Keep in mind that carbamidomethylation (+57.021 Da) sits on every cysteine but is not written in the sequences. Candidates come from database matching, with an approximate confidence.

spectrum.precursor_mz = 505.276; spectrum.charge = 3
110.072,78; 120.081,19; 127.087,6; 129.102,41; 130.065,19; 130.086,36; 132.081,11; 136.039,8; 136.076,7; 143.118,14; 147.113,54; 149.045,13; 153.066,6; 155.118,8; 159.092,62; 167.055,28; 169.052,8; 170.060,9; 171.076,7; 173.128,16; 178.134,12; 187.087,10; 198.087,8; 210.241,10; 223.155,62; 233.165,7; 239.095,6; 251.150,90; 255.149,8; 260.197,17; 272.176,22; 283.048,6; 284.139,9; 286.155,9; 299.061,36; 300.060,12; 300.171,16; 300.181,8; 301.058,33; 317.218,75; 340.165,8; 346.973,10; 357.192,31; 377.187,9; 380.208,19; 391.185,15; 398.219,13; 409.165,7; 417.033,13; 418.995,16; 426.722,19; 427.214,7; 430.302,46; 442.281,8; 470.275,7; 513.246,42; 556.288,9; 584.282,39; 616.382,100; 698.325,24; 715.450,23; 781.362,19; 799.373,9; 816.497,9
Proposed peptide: HLFDANTVWLGLK (secure)
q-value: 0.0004
Protein: HTH-type transcriptional regulator cbl (cbl, Q47083)
Location: 263-275
Measured neutral mass: 1512.806 Da
Explained peaks:
616.38,y5+
251.15,b2+
110.07,immonium H
317.22,y3+
159.09,immonium W
223.16,a2+
147.11,y1+
430.30,y4+
513.25,b4+
129.10,y1-H2O+
584.28,b5+
130.09,y1-NH3+
357.19,int WLG
698.33,b6+
715.45,y6+
272.18,int WL-CO
120.08,immonium F
380.21,b3-H2O+
781.36,b7-H2O+
260.20,y2+
300.17,int WL
391.19,b7-H2O++
398.22,b3+
799.37,b7+
286.16,int VW
816.50,y7+
556.29,a5+
300.18,y5-NH3++
470.28,int WLGL

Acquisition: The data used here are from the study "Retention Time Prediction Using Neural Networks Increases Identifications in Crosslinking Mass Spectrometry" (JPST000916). The material is from Escherichia coli. Peptides were generated by digestion with trypsin. Instrument for these spectra: Q Exactive.